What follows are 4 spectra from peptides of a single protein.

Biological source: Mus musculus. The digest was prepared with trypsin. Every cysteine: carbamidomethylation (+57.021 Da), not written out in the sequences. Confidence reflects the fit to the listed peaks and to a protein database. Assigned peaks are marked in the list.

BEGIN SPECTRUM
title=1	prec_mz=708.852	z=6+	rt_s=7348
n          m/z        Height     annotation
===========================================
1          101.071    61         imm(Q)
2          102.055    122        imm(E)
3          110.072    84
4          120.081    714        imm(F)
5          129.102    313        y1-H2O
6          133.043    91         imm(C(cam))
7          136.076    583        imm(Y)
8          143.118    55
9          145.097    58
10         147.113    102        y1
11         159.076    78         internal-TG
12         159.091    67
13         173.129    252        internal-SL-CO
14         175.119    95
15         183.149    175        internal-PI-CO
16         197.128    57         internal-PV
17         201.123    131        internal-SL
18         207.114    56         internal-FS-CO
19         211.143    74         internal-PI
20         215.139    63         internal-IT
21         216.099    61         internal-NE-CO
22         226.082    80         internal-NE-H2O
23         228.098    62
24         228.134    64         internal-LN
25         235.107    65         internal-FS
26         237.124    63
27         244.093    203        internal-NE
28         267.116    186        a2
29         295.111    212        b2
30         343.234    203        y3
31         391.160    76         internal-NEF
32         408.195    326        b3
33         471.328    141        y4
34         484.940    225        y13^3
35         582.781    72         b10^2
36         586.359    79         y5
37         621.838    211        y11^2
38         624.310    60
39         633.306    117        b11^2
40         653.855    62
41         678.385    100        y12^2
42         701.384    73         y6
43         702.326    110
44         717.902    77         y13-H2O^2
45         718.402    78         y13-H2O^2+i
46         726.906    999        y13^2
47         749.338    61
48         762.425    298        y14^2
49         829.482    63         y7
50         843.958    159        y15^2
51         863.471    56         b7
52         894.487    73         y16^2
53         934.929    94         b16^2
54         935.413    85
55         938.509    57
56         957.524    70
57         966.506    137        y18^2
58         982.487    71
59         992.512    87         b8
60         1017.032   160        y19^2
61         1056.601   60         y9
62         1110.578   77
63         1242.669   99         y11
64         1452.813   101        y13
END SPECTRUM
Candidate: M(ox)FILDKVEGDTCSLNEFSITGSTYAPIGEVQKDDKPVK, confident, 99%

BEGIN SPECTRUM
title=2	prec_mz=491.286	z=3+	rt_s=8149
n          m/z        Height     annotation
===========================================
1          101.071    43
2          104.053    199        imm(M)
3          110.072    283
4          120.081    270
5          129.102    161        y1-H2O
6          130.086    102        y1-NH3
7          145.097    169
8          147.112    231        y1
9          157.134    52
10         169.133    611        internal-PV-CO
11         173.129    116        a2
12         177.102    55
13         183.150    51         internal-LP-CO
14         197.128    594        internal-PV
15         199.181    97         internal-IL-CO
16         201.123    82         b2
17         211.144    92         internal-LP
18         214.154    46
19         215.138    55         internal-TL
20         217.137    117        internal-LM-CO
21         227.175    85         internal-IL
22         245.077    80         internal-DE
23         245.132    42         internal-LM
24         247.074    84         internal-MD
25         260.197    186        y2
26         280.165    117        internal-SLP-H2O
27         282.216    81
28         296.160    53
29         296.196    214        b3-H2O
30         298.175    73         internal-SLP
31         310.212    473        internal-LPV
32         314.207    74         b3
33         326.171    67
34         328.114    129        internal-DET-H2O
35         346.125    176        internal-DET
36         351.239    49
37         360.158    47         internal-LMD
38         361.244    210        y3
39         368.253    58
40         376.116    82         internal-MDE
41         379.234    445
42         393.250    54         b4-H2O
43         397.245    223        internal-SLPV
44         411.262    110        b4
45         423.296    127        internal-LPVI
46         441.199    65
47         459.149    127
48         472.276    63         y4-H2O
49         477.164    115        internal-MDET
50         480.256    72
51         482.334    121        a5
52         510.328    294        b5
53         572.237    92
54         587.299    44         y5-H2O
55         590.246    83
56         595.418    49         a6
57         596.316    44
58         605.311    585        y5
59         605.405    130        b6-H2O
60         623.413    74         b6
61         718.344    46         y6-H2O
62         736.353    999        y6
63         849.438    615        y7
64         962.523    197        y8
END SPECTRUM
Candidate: ISLPVILMDETLK, confident, 99%

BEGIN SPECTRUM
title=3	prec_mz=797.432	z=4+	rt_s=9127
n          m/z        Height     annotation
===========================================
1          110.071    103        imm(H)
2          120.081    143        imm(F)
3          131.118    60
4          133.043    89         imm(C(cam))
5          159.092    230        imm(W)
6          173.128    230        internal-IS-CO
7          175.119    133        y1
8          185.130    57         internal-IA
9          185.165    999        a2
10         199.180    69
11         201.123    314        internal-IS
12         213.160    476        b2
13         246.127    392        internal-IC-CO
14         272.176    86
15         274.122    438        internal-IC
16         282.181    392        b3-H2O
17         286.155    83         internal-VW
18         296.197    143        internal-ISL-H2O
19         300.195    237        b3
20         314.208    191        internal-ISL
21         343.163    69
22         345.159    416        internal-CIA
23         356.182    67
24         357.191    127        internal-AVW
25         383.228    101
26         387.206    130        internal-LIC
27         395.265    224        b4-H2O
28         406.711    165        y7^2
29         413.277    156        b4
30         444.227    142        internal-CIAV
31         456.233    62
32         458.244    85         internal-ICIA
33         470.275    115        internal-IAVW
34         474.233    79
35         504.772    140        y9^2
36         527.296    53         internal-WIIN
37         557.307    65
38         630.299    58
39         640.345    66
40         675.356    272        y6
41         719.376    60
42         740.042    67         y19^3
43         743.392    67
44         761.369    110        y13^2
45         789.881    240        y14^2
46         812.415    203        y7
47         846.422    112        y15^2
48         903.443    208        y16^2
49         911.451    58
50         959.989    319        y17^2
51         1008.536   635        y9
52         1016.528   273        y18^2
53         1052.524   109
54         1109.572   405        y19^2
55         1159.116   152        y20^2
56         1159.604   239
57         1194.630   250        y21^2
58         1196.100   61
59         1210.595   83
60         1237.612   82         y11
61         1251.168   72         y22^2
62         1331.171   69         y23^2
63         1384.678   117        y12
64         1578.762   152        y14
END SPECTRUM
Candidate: VISLICIAVWIINIGHFNDPVHGGSWIR, confident, 99%

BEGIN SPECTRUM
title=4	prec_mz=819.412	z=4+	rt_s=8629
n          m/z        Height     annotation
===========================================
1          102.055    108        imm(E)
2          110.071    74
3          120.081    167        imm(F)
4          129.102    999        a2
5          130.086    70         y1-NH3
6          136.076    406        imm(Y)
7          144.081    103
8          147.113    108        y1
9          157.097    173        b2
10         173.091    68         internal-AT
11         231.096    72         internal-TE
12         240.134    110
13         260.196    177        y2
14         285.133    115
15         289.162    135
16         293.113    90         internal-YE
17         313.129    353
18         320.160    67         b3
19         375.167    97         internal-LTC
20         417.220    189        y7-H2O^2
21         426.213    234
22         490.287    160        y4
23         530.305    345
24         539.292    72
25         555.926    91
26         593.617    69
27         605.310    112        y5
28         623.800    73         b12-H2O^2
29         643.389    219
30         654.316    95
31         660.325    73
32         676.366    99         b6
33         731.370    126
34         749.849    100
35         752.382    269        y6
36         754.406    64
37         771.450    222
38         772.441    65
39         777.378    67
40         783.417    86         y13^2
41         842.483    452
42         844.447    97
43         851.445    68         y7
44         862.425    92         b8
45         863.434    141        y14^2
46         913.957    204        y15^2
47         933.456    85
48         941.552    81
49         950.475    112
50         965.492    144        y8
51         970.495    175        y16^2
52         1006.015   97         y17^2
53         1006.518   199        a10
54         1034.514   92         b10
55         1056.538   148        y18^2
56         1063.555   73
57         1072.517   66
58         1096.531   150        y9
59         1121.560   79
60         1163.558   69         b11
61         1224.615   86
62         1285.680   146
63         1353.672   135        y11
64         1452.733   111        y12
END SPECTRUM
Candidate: GVYEKVGEATETALTCLVEKMNVFDTELK, confident, 99%

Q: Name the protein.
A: Sarcoplasmic/endoplasmic reticulum calcium ATPase 2 (Atp2a2, O55143).

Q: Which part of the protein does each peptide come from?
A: VISLICIAVWIINIGHFNDPVHGGSWIR (263-290), MFILDKVEGDTCSLNEFSITGSTYAPIGEVQKDDKPVK (366-403), GVYEKVGEATETALTCLVEKMNVFDTELK (432-460), ISLPVILMDETLK (972-984).

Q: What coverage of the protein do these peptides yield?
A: 10%, that is 108 of 1044 residues.